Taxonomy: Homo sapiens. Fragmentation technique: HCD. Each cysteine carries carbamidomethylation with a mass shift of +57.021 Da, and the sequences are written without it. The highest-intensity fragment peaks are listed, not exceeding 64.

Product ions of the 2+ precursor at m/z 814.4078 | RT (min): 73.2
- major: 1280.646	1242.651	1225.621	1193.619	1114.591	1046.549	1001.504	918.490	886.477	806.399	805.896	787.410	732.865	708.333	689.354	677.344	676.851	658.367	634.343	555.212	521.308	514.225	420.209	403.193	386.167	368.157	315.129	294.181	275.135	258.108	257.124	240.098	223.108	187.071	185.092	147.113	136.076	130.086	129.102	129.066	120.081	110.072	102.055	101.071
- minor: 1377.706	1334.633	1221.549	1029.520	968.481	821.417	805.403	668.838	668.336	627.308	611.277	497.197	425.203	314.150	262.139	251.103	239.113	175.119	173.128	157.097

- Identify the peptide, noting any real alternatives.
  AGEQQLDVEHNLFK [high, 99%]

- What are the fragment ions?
  101.071 → a(2)
102.055 → immonium E
110.072 → immonium H
120.081 → immonium F
129.066 → b(2)
129.102 → y(1)-18
130.086 → y(1)-17
147.113 → y(1)
187.071 → int(GE)
240.098 → b(3)-18
257.124 → int(QQ)
258.108 → b(3)
294.181 → y(2)
315.129 → int(GEQ)
368.157 → b(4)-18
386.167 → b(4)
497.197 → b(5)-17
514.225 → b(5)
521.308 → y(4)
611.277 → b(11)^2+
627.308 → b(6)
658.367 → y(5)
676.851 → y(11)-18^2+
677.344 → y(11)-17^2+
787.410 → y(6)
805.403 → parent-18^2+
805.896 → parent-17^2+
806.399 → parent-17^2+ isotope
886.477 → y(7)
1001.504 → y(8)
1114.591 → y(9)
1221.549 → b(11)
1225.621 → y(10)-17
1242.651 → y(10)
1334.633 → b(12)

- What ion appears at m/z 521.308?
  The ion observed at m/z 521.308 is y(4). It represents the last 4 residues (NLFK), charge 1+.

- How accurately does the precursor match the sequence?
  Expected m/z 814.4074; deviation +0.5 ppm.

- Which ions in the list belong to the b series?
  b2, b3, b4, b5, b6, b11 and b12.

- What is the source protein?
  Endoplasmic reticulum-Golgi intermediate compartment protein 3 (ERGIC3, Q9Y282), residues 92 to 105.